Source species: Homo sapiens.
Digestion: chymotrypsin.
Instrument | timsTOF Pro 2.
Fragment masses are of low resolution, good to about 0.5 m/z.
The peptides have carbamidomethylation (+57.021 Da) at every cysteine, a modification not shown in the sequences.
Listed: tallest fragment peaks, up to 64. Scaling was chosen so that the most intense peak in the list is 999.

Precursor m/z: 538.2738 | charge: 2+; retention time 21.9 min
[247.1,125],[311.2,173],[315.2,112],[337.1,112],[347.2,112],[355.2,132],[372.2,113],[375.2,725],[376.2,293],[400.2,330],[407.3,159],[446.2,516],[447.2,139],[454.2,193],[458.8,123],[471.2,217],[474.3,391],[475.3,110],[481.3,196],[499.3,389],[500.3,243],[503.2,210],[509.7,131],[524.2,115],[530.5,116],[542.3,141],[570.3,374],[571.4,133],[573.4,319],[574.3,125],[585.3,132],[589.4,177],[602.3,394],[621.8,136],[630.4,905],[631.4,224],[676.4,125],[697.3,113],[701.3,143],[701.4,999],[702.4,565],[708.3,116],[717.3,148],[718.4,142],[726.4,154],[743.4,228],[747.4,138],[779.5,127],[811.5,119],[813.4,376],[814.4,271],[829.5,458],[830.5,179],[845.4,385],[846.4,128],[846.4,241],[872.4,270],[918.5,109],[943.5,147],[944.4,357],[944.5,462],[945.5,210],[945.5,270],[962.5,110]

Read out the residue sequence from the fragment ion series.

The precursor at m/z 538.2738 with charge 2+ has a neutral mass of 1074.533 Da.

Stepping through the y ions from the C-terminus, beginning from water plus a proton (19.018):
y(n) 474.3: +455.3 = a gap, left open
y(n) 573.4: +99.1 = V
y(n) 630.4: +57.0 = G
y(n) 701.4: +71.0 = A
y(n) 829.5: +128.1 = K/Q
y(n) 944.5: +115.0 = D
Mass difference, last y ion to MH+: 131.0 = M

b-ion ladder, read starting at the N-terminus, from a single proton (1.007):
b2 247.1: +246.1 = a gap, perhaps D + M, or F + V, or M(+15.99) + V
b3 375.2: +128.1 = K/Q
b4 446.2: +71.0 = A
b5 503.2: +57.0 = G
b6 602.3: +99.1 = V
b7 717.3: +115.0 = D
b8 845.4: +128.1 = K/Q
Gap between the last b ion and the whole peptide (MH+, less water): 212.1 = a gap, perhaps D + P, or L/I + V

Combined: MD(K/Q)AGVD(K/Q)<212.1>. These steps give only the mass of each gap.

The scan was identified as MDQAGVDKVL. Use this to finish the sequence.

The gap of 212.1 is VL, calculated 212.152.
The whole peptide comes to 1074.538 Da, against 1074.533 measured.

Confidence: almost certain
Fragment matches:
- y(4)+, 474.3
- y(5)+, 573.4
- y(6)+, 630.4
- y(7)+, 701.4
- y(8)+, 829.5
- y(9)+, 944.5
- b(2)+, 247.1
- b(3)+, 375.2
- b(4)+, 446.2
- b(5)+, 503.2
- b(6)+, 602.3
- b(7)+, 717.3
- b(8)+, 845.4
- y(8)-H2O+, 811.5
- b(6)-NH3+, 585.3
- a(3)+, 347.2
- b(4)+ M+1, 447.2
- y(4)+ M+1, 475.3
- y(5)+ M+1, 574.3
- y(6)+ M+1, 631.4
- y(7)+ M+1, 702.4
- y(8)+ M+1, 830.5
- b(8)+ M+1, 846.4
- y(9)+ M+1, 945.5